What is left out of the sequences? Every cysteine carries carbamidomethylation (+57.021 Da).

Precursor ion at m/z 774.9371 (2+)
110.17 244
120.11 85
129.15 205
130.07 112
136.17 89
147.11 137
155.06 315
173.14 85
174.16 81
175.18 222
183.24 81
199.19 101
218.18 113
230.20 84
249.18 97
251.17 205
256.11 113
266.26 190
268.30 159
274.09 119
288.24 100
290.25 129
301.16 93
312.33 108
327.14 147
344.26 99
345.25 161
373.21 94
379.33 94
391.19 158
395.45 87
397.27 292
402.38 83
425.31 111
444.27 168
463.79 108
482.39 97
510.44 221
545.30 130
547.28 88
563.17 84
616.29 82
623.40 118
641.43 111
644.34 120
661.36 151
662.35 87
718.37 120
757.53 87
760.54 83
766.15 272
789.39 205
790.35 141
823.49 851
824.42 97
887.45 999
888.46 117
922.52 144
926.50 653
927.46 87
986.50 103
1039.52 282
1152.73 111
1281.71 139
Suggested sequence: [Delta:H(2)C(2)]-LKEIIHQQMGGLR
Reliability: leaning, 70%
Observed mass: 1547.860 Da
Identified fragments: 175.18 [y(1)], 288.24 [y(2)], 345.25 [y(3)], 402.38 [y(4)], 661.36 [y(6)], 789.39 [y(7)], 395.45 [y(7)^2], 926.50 [y(8)], 463.79 [y(8)^2], 1039.52 [y(9)], 1152.73 [y(10)], 1281.71 [y(11)], 641.43 [y(11)^2], 268.30 [b(2)], 397.27 [b(3)], 510.44 [b(4)], 623.40 [b(5)], 760.54 [b(6)], 644.34 [y(6)-17], 251.17 [b(2)-17], 379.33 [b(3)-18], 482.39 [a(4)], 766.15 [p-18^2], 110.17 [immonium H], 927.46 [y(8) iso1]

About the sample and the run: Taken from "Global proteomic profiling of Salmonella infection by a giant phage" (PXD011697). Sample conditions: organism: Salmonella enterica serovar Typhimurium; material: cells; medium: M9CA medium with glucose. Digested with trypsin. Measured on Orbitrap Fusion Lumos. Fragment masses are of low resolution, good to about 0.5 m/z.